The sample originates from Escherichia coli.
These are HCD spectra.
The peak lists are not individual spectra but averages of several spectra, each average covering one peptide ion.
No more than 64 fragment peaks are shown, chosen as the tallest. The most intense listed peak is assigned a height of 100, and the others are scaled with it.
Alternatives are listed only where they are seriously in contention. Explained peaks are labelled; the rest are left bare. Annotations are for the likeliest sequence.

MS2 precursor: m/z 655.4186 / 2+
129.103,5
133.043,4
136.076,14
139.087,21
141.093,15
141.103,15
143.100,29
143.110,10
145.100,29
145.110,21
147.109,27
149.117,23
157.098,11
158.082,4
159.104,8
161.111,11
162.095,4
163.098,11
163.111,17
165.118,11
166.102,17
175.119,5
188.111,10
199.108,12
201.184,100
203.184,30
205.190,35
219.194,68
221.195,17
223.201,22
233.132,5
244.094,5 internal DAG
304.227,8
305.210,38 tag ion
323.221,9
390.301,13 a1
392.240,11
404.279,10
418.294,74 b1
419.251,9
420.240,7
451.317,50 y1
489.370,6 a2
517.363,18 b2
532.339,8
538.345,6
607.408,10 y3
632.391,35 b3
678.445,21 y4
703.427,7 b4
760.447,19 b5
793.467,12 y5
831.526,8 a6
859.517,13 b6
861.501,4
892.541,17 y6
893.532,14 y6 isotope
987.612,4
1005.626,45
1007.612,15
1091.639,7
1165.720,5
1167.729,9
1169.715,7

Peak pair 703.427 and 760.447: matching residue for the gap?
The observed gap, 57.020, agrees with the residue mass of glycine (G), 57.021.

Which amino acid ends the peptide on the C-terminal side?
Lysine (K)

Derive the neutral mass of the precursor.
With 1.00728 as the proton mass, (m/z − 1.00728) × 2 = 1308.823 Da.

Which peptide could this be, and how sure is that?
* (itraq8)-LVDAGVK(itraq8)	99%

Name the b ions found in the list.
b1, b2, b3, b4, b5 and b6.